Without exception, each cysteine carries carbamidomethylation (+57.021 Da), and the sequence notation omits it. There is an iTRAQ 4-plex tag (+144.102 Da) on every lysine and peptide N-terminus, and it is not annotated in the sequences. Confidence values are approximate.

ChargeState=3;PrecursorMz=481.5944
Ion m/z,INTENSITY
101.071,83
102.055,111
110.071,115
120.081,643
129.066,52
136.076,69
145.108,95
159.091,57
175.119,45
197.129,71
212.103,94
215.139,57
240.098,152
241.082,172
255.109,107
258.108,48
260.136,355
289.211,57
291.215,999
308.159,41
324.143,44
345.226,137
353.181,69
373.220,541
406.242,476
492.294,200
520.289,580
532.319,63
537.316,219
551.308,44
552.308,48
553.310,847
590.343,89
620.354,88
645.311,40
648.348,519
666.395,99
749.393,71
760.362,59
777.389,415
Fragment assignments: 101.071 is immonium Q; 102.055 is immonium E; 120.081 is immonium F; 145.108 is cleaved tag; 240.098 is internal QE-H2O; 258.108 is internal QE; 260.136 is b1; 291.215 is y1; 345.226 is a2; 373.220 is b2; 406.242 is y2; 492.294 is a3; 520.289 is b3; 553.310 is y3; 620.354 is a4; 648.348 is b4; 666.395 is y4; 749.393 is a5; 760.362 is b5-NH3; 777.389 is b5
First choice: DIFQEIFDK (prob. 0.99)
Formula: C62[13C]6H103N13[15N]2O19 | Theoretical neutral mass: 1441.7697 Da | Precursor mass error: -5.7 ppm | Source protein: Isocitrate dehydrogenase [NADP], mitochondrial (Idh2, P54071) | Protein's organism: Mus musculus

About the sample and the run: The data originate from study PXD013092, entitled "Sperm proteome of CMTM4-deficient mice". organism=Mus musculus. Experimental condition: material: sperm; itraq mix: Cmtm4 knockout and wild type. Enzyme used for proteolysis: trypsin. Instrument | Q Exactive.